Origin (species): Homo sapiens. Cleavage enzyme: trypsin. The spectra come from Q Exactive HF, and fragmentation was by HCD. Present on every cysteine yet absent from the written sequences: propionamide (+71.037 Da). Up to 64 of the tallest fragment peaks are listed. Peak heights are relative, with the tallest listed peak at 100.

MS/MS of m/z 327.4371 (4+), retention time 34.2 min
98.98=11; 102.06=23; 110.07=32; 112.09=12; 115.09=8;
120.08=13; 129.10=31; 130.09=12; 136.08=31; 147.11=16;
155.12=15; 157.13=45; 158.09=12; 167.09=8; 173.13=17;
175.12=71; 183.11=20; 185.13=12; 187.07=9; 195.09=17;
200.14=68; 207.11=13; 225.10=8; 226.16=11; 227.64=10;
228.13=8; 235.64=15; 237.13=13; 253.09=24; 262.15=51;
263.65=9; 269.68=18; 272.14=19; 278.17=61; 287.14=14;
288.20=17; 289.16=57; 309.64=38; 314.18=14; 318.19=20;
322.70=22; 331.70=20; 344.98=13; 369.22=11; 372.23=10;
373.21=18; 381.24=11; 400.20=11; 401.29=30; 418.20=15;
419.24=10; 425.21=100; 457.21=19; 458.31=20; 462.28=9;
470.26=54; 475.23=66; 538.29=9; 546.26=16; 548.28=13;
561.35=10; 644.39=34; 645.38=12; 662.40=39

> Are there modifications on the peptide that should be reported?
No reportable modification.

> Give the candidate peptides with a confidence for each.
1) KPHVVTVAGENR | 0.99

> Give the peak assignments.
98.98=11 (?); 102.06=23 (immonium E); 110.07=32 (immonium H); 112.09=12 (immonium R-NH3); 115.09=8 (?);
120.08=13 (?); 129.10=31 (?); 130.09=12 (?); 136.08=31 (?); 147.11=16 (?);
155.12=15 (?); 157.13=45 (?); 158.09=12 (y1-NH3); 167.09=8 (?); 173.13=17 (?);
175.12=71 (y1); 183.11=20 (?); 185.13=12 (?); 187.07=9 (?); 195.09=17 (?);
200.14=68 (?); 207.11=13 (?); 225.10=8 (?); 226.16=11 (b2); 227.64=10 (?);
228.13=8 (internal VAG); 235.64=15 (?); 237.13=13 (?); 253.09=24 (?); 262.15=51 (?);
263.65=9 (?); 269.68=18 (?); 272.14=19 (y2-NH3); 278.17=61 (?); 287.14=14 (?);
288.20=17 (?); 289.16=57 (y2); 309.64=38 (?); 314.18=14 (?); 318.19=20 (?);
322.70=22 (b6-H2O++); 331.70=20 (b6++); 344.98=13 (?); 369.22=11 (?); 372.23=10 (b7-H2O++);
373.21=18 (?); 381.24=11 (b7++); 400.20=11 (y3-H2O); 401.29=30 (?); 418.20=15 (?);
419.24=10 (?); 425.21=100 (?); 457.21=19 (y4-H2O); 458.31=20 (?); 462.28=9 (b4);
470.26=54 (?); 475.23=66 (y4); 538.29=9 (?); 546.26=16 (y5); 548.28=13 (?);
561.35=10 (b5); 644.39=34 (b6-H2O); 645.38=12 (?); 662.40=39 (b6)

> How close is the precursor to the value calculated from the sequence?
The deviation from the calculated m/z of 327.4361 is +3.0 ppm.

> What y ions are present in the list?
y1, y2, y4 and y5.